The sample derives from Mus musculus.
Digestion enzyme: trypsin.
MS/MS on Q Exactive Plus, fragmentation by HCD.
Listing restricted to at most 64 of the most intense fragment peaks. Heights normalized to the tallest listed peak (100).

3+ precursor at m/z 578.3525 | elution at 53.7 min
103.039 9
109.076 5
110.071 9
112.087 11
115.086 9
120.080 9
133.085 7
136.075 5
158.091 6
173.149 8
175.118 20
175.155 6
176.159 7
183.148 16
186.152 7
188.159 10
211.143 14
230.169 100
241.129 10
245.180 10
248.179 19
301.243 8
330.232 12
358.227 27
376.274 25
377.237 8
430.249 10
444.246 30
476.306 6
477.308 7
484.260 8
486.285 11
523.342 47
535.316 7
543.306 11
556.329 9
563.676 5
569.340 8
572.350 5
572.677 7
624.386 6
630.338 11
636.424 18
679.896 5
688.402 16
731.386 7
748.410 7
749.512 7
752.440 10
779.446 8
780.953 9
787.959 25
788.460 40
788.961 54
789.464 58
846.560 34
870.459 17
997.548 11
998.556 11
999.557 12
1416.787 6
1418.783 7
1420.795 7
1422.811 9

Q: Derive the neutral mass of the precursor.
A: In daltons, 1732.036, from (m/z − 1.00728) × 3.

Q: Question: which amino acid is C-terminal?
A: Residue: lysine (K).

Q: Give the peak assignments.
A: 112.087 -> imm R-17, 120.080 -> imm F, 230.169 -> intact tag, 330.232 -> a1, 358.227 -> b1, 376.274 -> y1, 444.246 -> b6^2+, 484.260 -> b7-17^2+, 486.285 -> b2, 523.342 -> y2, 543.306 -> b3, 572.350 -> precursor-18^3+, 572.677 -> precursor-17^3+, 624.386 -> y9^2+, 630.338 -> b4, 636.424 -> y3, 679.896 -> y10-17^2+, 731.386 -> b5, 749.512 -> y4, 846.560 -> y5, 870.459 -> b6-17

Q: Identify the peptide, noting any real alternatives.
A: (tmt)-QQGSTRPLIFK(tmt) (99%)

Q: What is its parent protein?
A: Microtubule organization protein AKNA (Akna, Q80VW7), residues 374 to 384.

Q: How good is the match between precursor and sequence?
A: The calculated m/z comes out at 578.3540, for an error of -2.6 ppm.